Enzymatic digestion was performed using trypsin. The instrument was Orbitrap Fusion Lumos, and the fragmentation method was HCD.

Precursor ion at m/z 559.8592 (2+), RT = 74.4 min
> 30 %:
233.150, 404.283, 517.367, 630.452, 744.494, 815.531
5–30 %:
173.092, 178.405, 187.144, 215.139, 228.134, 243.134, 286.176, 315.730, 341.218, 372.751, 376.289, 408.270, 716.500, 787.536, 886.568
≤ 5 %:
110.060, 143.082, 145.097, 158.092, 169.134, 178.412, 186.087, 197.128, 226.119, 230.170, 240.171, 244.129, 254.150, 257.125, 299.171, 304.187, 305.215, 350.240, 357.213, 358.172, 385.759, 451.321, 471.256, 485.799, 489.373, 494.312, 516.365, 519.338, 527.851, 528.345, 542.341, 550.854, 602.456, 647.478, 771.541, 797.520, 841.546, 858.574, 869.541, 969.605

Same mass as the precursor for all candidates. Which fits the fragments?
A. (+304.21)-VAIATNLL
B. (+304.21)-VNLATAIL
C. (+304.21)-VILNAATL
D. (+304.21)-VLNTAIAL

Option C.

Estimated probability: 99%
What each peak is:
  143.08 internal AA
  145.10 internal AT-CO
  158.09 internal NA-CO
  173.09 internal AT
  186.09 internal NA
  215.14 y2-H2O
  226.12 internal AAT-H2O
  228.13 internal LN
  233.15 y2
  244.13 internal AAT
  257.13 internal NAA
  286.18 y3-H2O
  299.17 internal LNA
  304.19 y3
  305.22 intact tag
  341.22 internal ILN
  357.21 y4-H2O
  358.17 internal NAAT
  376.29 a1
  404.28 b1
  471.26 y5-H2O
  489.37 a2
  517.37 b2
  550.85 precursor-H2O++
  602.46 a3
  630.45 b3
  716.50 a4
  744.49 b4
  787.54 a5
  797.52 b5-H2O
  815.53 b5
  858.57 a6
  869.54 b6-NH3
  886.57 b6
  969.61 b7-H2O